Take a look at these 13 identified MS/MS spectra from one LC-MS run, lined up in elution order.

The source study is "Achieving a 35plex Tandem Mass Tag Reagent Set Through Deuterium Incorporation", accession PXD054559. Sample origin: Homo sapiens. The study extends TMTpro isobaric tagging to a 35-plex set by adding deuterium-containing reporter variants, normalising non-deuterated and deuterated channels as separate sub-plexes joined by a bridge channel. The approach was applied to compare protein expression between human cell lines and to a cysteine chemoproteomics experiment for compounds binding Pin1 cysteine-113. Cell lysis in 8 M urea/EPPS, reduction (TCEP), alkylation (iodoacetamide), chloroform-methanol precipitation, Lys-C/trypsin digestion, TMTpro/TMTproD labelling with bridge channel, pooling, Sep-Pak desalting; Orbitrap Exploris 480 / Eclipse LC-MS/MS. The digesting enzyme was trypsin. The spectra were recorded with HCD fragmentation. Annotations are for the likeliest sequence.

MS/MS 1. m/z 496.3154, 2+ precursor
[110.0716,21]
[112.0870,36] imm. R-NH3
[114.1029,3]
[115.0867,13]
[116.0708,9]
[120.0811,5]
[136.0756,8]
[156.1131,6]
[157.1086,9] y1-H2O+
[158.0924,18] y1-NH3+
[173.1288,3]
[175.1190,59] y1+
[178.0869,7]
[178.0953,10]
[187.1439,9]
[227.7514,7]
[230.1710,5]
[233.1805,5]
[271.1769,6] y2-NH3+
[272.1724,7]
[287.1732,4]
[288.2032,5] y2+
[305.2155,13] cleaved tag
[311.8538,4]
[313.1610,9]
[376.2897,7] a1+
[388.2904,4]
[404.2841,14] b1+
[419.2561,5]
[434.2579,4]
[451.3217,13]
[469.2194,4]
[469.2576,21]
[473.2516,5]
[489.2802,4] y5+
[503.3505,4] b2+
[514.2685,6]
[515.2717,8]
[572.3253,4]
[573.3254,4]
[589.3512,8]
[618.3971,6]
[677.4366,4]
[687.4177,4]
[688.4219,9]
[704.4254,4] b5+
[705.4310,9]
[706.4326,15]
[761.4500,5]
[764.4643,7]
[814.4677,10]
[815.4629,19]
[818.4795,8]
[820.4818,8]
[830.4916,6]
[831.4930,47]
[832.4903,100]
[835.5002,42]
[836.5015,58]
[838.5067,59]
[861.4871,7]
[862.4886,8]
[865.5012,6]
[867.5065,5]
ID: [+304.2071]-VVGGSLR (highly likely)

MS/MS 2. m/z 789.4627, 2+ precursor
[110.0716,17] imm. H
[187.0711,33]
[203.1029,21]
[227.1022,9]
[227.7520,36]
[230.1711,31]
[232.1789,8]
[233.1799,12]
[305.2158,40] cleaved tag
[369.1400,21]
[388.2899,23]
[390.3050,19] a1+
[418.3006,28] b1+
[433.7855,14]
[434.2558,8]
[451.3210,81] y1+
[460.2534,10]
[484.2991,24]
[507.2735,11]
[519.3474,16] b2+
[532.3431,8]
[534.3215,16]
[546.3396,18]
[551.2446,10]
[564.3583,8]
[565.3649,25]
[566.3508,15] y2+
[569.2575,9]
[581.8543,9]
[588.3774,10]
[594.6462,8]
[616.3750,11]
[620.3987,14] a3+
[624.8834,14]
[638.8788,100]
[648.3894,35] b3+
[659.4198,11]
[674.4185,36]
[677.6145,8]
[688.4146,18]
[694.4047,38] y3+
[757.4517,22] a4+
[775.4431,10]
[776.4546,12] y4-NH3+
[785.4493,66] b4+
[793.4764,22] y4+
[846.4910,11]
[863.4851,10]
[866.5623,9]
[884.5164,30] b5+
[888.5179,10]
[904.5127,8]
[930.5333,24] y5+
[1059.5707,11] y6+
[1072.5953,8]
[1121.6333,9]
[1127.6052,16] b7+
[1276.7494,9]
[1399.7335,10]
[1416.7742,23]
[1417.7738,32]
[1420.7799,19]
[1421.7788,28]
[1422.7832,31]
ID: [+304.2071]-LTEHVQDK[+304.2071] (almost certain)

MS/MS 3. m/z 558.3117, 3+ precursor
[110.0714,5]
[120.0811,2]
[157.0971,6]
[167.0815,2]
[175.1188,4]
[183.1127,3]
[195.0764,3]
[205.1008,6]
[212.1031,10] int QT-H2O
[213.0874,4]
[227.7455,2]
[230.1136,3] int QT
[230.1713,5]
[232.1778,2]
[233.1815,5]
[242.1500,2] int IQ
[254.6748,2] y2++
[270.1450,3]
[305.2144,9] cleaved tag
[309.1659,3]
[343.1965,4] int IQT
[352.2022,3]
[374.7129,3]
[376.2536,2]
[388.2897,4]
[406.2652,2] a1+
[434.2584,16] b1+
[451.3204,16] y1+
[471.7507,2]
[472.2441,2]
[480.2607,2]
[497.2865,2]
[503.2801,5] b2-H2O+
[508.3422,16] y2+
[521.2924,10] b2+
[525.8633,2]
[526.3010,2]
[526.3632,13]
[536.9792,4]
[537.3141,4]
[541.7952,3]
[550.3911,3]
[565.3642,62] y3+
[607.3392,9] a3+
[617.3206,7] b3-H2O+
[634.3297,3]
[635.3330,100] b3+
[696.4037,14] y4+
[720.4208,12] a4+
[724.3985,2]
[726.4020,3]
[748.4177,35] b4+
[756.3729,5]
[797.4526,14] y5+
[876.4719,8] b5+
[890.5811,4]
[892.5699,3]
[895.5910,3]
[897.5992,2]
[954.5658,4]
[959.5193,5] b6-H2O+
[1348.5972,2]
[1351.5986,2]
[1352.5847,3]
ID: [+304.2071]-ESNIQTMGGK[+304.2071] (almost certain)

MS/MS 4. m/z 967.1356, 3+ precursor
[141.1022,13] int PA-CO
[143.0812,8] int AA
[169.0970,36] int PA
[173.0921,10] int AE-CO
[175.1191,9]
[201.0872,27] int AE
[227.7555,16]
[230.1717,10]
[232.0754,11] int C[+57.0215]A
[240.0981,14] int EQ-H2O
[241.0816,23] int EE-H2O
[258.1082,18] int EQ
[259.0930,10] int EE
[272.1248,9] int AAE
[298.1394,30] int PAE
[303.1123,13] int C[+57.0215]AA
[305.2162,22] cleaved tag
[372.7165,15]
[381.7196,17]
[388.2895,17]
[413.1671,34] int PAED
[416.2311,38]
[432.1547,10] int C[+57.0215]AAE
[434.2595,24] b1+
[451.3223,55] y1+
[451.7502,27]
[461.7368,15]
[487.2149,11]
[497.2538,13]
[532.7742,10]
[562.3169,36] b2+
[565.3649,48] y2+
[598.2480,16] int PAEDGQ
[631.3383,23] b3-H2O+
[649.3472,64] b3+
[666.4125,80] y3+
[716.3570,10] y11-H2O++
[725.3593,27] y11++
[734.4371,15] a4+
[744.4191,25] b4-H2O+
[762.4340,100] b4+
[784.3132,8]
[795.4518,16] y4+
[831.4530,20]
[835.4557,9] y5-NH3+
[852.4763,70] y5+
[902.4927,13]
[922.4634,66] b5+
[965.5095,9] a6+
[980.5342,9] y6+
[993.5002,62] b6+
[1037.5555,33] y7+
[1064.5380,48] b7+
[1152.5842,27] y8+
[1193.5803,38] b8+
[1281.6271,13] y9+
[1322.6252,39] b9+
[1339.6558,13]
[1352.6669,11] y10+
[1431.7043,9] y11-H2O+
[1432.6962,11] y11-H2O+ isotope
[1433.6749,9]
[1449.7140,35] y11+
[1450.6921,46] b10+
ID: [+304.2071]-EQSIC[+57.0215]AAEEQPAEDGQGETNK[+304.2071] (almost certain)

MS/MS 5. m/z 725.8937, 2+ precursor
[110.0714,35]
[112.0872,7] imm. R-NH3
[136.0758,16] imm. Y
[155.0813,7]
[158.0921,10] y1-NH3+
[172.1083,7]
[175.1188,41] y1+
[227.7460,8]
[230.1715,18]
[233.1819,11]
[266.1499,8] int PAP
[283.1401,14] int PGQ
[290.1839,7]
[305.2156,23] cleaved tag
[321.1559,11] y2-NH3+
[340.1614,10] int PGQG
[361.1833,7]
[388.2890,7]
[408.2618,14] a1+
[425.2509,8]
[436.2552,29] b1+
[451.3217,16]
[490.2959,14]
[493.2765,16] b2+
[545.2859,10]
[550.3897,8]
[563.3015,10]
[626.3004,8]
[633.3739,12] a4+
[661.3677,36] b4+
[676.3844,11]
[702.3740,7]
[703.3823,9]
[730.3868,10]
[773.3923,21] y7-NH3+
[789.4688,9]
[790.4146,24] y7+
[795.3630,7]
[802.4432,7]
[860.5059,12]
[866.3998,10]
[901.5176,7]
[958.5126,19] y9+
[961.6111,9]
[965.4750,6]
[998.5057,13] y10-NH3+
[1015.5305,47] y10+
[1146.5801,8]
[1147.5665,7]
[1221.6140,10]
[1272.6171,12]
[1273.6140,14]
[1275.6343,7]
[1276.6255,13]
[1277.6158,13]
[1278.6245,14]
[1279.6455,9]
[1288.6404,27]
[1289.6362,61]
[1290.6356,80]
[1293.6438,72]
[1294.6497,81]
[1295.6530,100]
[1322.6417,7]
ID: [+304.2071]-MGPAPGQGLYR (highly likely)

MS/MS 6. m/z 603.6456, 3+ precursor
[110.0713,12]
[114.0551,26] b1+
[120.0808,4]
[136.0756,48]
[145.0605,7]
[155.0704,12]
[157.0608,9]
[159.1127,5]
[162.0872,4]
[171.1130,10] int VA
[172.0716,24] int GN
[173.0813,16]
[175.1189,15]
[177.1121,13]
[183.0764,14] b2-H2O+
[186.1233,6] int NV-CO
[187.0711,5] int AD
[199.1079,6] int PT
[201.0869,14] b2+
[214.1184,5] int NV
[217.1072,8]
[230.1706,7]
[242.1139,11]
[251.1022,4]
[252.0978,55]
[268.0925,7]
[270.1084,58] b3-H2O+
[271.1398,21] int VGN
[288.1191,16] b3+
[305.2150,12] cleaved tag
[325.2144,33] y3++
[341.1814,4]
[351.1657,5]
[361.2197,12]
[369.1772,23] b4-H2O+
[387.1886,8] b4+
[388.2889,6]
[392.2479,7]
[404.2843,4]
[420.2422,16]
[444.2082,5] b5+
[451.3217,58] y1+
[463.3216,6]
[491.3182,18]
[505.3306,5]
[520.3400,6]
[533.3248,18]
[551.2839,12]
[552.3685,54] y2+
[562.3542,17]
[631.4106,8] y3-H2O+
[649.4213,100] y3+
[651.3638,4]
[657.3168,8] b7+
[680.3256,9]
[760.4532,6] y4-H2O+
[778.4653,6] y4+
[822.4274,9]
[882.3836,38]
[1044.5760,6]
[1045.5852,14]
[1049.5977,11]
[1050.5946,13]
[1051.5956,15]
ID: [+42.0106]-ASSVGNVADSTEPTK[+304.2071] (almost certain)

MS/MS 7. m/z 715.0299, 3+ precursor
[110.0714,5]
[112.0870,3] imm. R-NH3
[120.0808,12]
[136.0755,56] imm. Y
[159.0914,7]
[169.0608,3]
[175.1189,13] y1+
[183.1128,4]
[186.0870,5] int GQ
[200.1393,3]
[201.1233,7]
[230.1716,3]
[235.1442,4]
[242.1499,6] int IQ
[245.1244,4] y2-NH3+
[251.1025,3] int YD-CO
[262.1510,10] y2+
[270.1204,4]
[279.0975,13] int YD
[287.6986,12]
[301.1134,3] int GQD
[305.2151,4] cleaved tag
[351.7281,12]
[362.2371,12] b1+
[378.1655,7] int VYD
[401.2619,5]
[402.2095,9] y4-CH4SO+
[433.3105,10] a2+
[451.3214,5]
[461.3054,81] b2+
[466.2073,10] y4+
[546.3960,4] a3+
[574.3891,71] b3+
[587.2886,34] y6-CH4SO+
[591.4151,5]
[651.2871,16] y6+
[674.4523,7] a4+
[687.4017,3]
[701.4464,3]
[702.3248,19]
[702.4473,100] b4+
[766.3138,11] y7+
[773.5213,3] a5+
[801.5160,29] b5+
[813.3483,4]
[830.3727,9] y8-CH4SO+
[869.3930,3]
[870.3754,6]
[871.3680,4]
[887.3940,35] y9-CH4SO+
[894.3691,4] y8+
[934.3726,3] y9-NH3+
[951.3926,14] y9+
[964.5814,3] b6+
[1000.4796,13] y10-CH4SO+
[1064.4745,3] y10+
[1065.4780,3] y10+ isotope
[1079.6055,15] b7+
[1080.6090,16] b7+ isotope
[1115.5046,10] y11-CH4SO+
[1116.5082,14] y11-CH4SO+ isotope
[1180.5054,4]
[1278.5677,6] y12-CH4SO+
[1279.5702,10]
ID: [+304.2071]-GVIQVYDLGQDGQGM[+15.9949]SR (almost certain)

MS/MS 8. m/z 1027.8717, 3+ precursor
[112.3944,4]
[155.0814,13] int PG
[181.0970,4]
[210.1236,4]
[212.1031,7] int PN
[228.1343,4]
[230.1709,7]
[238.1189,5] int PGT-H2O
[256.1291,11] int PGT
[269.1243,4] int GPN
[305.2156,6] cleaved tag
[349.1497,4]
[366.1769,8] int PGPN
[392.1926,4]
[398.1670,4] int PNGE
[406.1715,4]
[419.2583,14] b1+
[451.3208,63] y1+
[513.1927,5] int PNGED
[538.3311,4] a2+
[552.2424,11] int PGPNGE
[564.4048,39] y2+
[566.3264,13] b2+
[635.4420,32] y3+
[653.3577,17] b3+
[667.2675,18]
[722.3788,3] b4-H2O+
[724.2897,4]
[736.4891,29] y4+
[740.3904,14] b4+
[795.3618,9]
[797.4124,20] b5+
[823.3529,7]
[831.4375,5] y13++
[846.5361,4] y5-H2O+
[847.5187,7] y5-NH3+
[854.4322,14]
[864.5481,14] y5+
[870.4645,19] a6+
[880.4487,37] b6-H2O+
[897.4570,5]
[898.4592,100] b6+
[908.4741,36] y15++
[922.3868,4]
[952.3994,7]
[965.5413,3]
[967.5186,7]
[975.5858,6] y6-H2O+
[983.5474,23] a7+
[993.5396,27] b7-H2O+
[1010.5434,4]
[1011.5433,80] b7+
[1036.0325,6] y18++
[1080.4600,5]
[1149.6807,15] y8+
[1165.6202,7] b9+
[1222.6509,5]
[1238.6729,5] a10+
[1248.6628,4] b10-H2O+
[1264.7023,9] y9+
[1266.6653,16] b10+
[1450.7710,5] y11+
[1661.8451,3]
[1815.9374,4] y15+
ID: [+304.2071]-NFSSGTIPGTPGPNGEDGVEQTAIK[+304.2071] (almost certain)

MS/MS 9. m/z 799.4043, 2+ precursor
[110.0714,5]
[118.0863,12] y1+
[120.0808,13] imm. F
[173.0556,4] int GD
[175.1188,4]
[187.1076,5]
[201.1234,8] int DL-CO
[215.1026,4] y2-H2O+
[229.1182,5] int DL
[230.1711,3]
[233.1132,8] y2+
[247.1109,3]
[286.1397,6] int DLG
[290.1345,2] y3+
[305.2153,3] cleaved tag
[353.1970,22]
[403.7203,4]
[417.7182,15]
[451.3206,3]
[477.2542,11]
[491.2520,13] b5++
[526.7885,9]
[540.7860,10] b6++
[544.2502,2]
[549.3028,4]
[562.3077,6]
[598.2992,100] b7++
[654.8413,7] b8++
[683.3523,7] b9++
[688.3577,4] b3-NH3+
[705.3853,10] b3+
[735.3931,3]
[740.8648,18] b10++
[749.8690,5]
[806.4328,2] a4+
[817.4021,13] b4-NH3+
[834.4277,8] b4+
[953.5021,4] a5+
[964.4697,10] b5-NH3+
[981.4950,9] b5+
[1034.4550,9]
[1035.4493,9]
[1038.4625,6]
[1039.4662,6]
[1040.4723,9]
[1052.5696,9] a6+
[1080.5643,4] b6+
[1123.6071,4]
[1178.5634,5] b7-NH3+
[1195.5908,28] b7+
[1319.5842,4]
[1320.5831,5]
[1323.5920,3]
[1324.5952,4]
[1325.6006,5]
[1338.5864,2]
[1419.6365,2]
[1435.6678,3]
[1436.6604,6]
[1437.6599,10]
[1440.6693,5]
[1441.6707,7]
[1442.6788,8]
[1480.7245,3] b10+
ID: [+304.2071]-REDEFVDLGDV (almost certain)

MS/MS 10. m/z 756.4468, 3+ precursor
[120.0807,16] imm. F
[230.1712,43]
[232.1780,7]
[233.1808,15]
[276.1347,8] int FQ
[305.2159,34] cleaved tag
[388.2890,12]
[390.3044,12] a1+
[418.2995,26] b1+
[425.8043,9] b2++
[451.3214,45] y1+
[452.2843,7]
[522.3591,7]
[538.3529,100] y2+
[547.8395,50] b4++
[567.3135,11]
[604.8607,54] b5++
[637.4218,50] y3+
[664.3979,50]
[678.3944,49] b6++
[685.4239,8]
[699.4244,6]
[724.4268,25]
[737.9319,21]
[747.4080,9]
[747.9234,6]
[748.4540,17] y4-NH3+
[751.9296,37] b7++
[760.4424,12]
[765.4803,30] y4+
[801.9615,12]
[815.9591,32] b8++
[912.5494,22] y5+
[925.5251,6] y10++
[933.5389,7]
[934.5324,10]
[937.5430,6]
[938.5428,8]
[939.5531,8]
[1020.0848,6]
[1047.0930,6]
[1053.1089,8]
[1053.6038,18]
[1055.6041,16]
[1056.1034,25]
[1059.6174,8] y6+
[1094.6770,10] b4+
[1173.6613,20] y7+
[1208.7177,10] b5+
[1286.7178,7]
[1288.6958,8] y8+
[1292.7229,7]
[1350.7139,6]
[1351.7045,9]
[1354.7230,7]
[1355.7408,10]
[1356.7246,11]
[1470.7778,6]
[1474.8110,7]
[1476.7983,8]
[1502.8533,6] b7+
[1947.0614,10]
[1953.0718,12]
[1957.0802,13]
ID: [+304.2071]-IK[+304.2071]EDNFFQVSK[+304.2071] (almost certain)

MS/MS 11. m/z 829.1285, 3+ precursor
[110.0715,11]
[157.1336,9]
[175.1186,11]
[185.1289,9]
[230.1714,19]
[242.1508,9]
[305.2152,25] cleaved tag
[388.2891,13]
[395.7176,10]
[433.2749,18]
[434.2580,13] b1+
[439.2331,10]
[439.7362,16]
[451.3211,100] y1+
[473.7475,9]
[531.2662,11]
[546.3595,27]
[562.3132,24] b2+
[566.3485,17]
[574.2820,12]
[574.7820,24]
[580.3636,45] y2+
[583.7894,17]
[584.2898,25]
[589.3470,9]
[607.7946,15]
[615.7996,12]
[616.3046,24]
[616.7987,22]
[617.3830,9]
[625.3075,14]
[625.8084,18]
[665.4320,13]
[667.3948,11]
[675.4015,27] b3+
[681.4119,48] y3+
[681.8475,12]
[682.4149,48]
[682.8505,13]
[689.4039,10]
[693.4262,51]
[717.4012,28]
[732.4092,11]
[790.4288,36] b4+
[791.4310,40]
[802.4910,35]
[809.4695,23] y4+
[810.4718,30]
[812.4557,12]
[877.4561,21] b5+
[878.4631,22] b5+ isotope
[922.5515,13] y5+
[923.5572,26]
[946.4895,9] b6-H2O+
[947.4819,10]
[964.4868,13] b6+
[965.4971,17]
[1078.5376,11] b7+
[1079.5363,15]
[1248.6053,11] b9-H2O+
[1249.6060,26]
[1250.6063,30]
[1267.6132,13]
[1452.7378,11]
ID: [+304.2071]-EQLDSSNSTIAILQTEK[+304.2071] (almost certain)

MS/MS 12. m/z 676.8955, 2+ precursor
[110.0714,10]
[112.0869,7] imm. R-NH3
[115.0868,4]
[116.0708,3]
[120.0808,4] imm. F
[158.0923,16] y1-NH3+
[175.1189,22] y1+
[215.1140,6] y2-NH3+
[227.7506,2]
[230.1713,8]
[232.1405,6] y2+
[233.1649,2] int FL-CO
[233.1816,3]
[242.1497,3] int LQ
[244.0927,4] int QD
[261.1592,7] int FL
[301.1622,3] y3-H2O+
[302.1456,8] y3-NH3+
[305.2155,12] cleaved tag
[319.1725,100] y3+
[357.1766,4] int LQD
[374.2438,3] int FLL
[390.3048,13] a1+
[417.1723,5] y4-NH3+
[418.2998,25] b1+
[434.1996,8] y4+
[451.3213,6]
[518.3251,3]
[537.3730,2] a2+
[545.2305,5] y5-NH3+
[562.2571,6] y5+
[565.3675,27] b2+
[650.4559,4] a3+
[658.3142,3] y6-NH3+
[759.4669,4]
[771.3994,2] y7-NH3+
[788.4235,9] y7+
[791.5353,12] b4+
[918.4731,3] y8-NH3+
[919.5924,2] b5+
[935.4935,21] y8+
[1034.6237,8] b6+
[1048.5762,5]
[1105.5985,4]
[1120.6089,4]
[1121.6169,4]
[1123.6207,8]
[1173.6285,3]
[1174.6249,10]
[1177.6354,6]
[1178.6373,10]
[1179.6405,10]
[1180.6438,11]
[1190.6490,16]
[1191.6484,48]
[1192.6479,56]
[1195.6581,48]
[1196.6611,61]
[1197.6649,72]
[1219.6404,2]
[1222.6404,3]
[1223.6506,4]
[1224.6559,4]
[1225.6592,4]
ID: [+304.2071]-LFLLQDSGR (almost certain)

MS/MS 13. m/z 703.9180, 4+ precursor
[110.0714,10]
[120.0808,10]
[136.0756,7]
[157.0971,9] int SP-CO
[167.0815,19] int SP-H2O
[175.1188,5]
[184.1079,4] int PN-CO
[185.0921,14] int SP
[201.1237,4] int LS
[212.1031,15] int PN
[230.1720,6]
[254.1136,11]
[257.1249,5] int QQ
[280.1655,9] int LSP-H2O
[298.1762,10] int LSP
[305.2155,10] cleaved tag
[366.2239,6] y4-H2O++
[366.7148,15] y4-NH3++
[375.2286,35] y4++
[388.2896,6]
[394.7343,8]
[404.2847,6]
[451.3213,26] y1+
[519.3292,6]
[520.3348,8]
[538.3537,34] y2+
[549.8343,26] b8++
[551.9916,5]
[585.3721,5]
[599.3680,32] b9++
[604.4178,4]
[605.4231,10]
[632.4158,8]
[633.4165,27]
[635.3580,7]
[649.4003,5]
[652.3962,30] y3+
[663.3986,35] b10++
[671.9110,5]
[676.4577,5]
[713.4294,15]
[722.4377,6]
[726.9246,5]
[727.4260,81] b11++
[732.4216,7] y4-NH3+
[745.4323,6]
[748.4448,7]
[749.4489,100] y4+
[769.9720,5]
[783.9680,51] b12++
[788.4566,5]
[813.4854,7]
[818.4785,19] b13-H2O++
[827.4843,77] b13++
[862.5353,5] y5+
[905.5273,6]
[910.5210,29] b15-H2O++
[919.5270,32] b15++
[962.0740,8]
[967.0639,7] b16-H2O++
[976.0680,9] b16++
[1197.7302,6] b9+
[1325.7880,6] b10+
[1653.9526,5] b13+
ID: [+304.2071]-TASRPAPLVQQLSPSLLPNSK[+304.2071] (almost certain)